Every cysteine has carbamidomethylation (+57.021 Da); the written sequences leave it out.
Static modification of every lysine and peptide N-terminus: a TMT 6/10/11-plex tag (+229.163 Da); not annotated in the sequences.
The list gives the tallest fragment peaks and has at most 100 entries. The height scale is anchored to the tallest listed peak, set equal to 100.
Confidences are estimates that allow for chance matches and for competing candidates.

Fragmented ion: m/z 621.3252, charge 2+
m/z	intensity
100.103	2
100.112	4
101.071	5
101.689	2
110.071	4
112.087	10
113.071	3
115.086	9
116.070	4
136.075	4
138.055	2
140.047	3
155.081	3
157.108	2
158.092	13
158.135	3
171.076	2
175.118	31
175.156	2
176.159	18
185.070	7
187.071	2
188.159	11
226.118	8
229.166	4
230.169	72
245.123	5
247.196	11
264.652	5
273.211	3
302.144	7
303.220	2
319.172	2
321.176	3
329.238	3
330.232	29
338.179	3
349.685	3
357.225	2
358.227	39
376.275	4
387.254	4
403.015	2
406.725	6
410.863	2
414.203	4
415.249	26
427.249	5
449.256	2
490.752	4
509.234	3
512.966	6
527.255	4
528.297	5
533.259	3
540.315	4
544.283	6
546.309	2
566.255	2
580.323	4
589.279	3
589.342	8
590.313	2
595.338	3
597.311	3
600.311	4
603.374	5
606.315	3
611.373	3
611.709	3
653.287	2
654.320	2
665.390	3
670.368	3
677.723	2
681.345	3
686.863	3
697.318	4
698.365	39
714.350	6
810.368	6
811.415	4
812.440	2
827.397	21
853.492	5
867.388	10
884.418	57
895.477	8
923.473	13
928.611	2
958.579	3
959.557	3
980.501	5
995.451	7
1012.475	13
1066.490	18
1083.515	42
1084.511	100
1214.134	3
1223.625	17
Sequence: QGP(+15.99)P(+15.99)GPQGSR (75%)
Neutral mass: 1240.636 Da
Fragment assignments:
175.118: y_1
319.172: y_3
544.283: y_5
714.350: y_7
827.397: y_8
414.203: y_8(2+)
884.418: y_9
358.227: b_1
415.249: b_2
528.297: b_3
698.365: b_5
923.473: b_7
980.501: b_8
157.108: y_1-18
158.092: y_1-17
245.123: y_2-17
302.144: y_3-17
527.255: y_5-17
697.318: y_7-17
810.368: y_8-17
867.388: y_9-17
681.345: b_5-17
330.232: a_1
387.254: a_2
670.368: a_5
895.477: a_7
509.234: internal P(+15.99)P(+15.99)GPQ
566.255: internal P(+15.99)P(+15.99)GPQG
101.071: imm. Q
112.087: imm. R-17
230.169: intact tag

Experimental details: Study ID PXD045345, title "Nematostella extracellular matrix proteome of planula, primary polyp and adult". Biological source: Nematostella vectensis. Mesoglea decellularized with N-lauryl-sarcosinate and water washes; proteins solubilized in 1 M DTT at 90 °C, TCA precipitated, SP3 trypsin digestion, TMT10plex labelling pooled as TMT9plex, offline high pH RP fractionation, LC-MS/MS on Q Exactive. Enzyme used for proteolysis: trypsin. The experiment used Q Exactive as its mass spectrometer.